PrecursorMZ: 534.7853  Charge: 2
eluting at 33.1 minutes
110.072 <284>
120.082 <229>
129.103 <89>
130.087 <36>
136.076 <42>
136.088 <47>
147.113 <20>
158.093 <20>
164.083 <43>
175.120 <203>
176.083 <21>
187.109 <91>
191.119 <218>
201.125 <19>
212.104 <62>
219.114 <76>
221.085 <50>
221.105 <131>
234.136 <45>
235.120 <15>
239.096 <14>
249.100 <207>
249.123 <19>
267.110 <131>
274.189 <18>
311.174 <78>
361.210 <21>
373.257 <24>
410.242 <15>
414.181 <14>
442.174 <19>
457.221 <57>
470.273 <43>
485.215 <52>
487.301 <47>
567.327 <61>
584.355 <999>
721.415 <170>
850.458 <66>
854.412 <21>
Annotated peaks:
* 584.355 = y5
* 110.072 = H immonium
* 120.082 = F immonium
* 191.119 = a2
* 249.100 = internal EH-H2O
* 175.120 = y1
* 721.415 = y6
* 267.110 = internal EH
* 311.174 = internal PNV
* 219.114 = b2
* 850.458 = y7
* 212.104 = internal PN
* 567.327 = y5-NH3
* 457.221 = a4
* 485.215 = b4
* 487.301 = y4
* 470.273 = y4-NH3
* 373.257 = y3
* 361.210 = y6(2+)
* 158.093 = y1-NH3
* 274.189 = y2
* 235.120 = internal HP
* 410.242 = internal PNVV
* 414.181 = internal FEH
Peptide candidates:
* AFEHPNVVR, probability 99%
Modifications: none
Chemical formula: C48H73N15O13
Calculated monoisotopic mass: 1067.5512 Da
Error: +4.5 ppm
Matched intensity: 81%
Species: Homo sapiens

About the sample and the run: The sample originates from Homo sapiens. Fragmentation used: HCD.